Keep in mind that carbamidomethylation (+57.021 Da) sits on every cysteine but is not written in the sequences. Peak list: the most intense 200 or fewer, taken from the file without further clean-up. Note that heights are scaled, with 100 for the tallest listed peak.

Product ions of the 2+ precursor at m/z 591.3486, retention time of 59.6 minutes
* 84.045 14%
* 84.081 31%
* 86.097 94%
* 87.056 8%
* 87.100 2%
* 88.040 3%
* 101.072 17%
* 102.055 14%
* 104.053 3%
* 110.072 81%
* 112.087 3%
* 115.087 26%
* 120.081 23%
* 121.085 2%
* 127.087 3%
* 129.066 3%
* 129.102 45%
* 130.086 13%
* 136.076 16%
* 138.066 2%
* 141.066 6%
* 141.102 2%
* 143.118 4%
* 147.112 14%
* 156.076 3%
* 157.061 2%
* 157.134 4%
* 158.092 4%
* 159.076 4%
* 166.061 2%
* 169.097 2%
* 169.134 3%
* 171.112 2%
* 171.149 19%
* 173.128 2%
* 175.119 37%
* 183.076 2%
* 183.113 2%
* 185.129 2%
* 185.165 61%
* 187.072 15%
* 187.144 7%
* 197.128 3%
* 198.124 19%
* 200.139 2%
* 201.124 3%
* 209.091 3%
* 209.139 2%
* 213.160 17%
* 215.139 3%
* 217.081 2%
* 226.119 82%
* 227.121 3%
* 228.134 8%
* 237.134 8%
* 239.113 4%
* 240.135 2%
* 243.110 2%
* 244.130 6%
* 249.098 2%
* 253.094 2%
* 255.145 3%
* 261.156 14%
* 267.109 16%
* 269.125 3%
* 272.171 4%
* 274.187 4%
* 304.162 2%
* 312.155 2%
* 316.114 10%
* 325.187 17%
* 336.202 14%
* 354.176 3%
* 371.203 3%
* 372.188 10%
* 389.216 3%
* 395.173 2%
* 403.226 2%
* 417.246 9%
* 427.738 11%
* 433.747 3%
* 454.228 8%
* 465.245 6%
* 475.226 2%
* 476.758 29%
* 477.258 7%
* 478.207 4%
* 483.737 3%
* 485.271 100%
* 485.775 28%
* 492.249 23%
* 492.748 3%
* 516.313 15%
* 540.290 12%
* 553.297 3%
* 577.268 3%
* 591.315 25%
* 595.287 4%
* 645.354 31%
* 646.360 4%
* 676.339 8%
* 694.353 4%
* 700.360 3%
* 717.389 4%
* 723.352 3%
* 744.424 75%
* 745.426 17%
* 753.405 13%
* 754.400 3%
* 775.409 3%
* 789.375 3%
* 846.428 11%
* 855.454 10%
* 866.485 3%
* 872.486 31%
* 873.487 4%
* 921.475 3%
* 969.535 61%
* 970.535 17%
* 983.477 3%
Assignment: VLPQVEVLER (prob. 0.99)
Chemical formula: C53H92N14O16
Error: +0.9 ppm
Bond coverage: 8 of 9
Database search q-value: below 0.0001
Source protein: DUF2378 family protein (MXAN_2387, Q1D9R6)
Position in protein: 173-182
Measured neutral mass: 1180.683 Da
Stretches of unproven order: V1-L2
Matched peaks: immonium E-18 84.045, immonium L/I 86.097, immonium L/I isotope 87.100, immonium Q 101.072, immonium E 102.055, immonium R-17 112.087, y(1)-17 158.092, y(1) 175.119, a(2) 185.165, internal-PQ-28 198.124, internal-QV-28 200.139, b(2) 213.160, internal-PQ 226.119, internal-PQ isotope 227.121, internal-QV 228.134, y(2) 304.162, internal-PQV 325.187, y(3) 417.246, y(7)-18^2+ 427.738, internal-PQVE 454.228, y(8)-17^2+ 476.758, y(8)-17^2+ isotope 477.258, y(8)^2+ 485.271, y(8)^2+ isotope 485.775, y(4) 516.313, internal-PQVEV 553.297, y(5) 645.354, y(5) isotope 646.360, y(6) 744.424, y(6) isotope 745.426, y(7)-17 855.454, y(7) 872.486, y(7) isotope 873.487, y(8) 969.535, y(8) isotope 970.535

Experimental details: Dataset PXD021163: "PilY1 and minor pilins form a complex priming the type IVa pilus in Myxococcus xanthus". The biological source of the sample is Myxococcus xanthus DK 1622. Sample details: strain: DK1622 derivative. Proteolytic enzyme: trypsin. Measured on Q Exactive.